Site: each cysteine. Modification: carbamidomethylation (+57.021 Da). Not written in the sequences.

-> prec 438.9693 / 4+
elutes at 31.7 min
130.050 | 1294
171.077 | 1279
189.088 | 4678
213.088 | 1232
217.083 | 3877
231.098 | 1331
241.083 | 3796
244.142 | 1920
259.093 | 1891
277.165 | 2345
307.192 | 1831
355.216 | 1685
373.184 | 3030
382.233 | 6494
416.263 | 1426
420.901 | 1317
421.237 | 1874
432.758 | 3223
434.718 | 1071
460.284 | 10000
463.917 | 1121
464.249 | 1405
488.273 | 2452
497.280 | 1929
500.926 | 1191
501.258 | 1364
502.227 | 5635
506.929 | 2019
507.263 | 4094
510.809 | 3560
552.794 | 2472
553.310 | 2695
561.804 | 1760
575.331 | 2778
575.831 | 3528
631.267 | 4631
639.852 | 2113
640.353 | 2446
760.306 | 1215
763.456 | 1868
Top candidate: RSEEEEETPLHVAAR
Conf.: 0.99
Elemental formula: C72H117N23O28 | Share of listed intensity explained: 55% | Bond coverage: 9 of 14 | Species: Homo sapiens | Precursor neutral mass: 1751.848 Da | Order not shown by the fragments: R1-S2, P9-L10, V12-R15
Annotated peaks:
| m/z | ion |
|---|---|
| 416.263 | y4 |
| 277.165 | y5++ |
| 763.456 | y7 |
| 382.233 | y7++ |
| 432.758 | y8++ |
| 497.280 | y9++ |
| 561.804 | y10++ |
| 244.142 | b2 |
| 373.184 | b3 |
| 502.227 | b4 |
| 631.267 | b5 |
| 760.306 | b6 |
| 488.273 | y9-H2O++ |
| 552.794 | y10-H2O++ |
| 434.718 | precursor-NH3++++ |
| 189.088 | internal-SE-CO |
| 213.088 | internal-ET-H2O |
| 217.083 | internal-SE |
| 231.098 | internal-ET |
| 241.083 | internal-EE-H2O |
| 259.093 | internal-EE |

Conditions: Derived from Homo sapiens. Which fragmentation method? HCD.